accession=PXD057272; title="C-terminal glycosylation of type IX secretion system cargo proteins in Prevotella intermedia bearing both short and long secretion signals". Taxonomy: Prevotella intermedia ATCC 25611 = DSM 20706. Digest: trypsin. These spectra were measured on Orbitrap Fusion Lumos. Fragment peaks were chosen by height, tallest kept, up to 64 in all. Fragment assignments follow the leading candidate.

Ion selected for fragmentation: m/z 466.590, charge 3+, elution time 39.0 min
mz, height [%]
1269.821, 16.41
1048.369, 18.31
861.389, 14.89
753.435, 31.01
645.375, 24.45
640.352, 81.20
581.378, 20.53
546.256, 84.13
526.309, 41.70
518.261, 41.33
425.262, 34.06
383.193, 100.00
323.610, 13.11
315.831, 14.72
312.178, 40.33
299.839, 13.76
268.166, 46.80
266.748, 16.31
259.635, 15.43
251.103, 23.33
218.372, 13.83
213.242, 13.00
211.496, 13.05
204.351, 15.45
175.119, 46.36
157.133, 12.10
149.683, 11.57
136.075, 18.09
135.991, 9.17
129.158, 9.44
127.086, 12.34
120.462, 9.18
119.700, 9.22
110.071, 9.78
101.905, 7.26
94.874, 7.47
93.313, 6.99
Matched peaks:
H immonium	110.071
Y immonium	136.075
y1	175.119
b2	268.166
y2	312.178
b3	383.193
y3	425.262
a4	518.261
y4	526.309
b4	546.256
y5	640.352
y6	753.435
Best hit: (+26)-IQDYVINTLHR
Reliability: 0.90
Other possibilities: -
Modified residues: an acetaldehyde adduct on the N-terminus
Theoretical neutral mass: 1396.7463 Da
Neutral mass: 1396.748 Da
Order not fixed by the main ion series: I1-Q2